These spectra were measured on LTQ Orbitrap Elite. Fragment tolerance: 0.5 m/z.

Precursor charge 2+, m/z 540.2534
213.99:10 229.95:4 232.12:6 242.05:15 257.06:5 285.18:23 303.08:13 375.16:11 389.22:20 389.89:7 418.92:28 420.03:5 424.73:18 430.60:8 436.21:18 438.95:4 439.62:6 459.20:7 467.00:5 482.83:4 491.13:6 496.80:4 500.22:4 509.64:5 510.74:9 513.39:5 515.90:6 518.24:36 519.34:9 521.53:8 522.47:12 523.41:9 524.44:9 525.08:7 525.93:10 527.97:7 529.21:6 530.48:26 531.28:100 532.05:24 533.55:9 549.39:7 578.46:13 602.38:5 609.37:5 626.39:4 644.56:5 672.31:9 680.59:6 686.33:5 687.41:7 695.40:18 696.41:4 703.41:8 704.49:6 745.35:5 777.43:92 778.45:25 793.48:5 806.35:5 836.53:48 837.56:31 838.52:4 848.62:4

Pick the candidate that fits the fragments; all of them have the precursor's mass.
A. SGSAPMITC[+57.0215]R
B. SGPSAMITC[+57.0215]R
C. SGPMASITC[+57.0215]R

It's A: SGSAPMITC[+57.0215]R. Matched fragment ions of the b and y series: 13 for A, 10 for B and 9 for C.

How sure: 99%
Ions assigned:
b3-H2O 213.99
b3 232.12
b4-H2O 285.18
b4 303.08
y6(2+) 389.22
y7(2+) 424.73
y3 436.21
b6-H2O 513.39
y4 549.39
b7-H2O 626.39
b8 745.35
y6 777.43
y6 M+1 778.45